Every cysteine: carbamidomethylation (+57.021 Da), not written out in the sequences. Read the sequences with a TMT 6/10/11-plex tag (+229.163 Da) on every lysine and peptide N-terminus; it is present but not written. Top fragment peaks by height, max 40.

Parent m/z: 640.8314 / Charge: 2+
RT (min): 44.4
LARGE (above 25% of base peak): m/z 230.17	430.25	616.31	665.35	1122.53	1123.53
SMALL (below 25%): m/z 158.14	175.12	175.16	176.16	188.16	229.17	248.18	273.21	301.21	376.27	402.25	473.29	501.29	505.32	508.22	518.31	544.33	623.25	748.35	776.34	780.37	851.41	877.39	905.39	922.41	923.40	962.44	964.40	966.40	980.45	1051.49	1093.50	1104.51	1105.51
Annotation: 230.17 tag ion | 273.21 a1 | 301.21 b1 | 376.27 y1 | 402.25 a2 | 430.25 b2 | 473.29 a3 | 501.29 b3 | 505.32 y2 | 616.31 b4 | 665.35 y3 | 748.35 a5 | 776.34 b5 | 780.37 y4 | 851.41 y5 | 877.39 a6 | 905.39 b6 | 962.44 y6-H2O | 980.45 y6
ID: AEADCEK (99%)
Mods: only the fixed ones
Molecular formula: C47[13C]8H91N11[15N]2O19S
Precursor error: -0.1 ppm
Matched intensity: 71%
Backbone bonds with an ion: 6 of 6
From protein: Rac GTPase-activating protein 1 (RACGAP1, Q9H0H5)
Species: Homo sapiens
Residues the ladder does not order: none

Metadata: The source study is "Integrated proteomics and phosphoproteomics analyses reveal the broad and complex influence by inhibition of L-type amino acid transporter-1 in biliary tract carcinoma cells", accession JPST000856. The analysed material came from Homo sapiens. Sample details: strain: KKU-213; material: biliary tract cancer cells; extract: whole proteome. enzyme=trypsin. Measured on Q Exactive.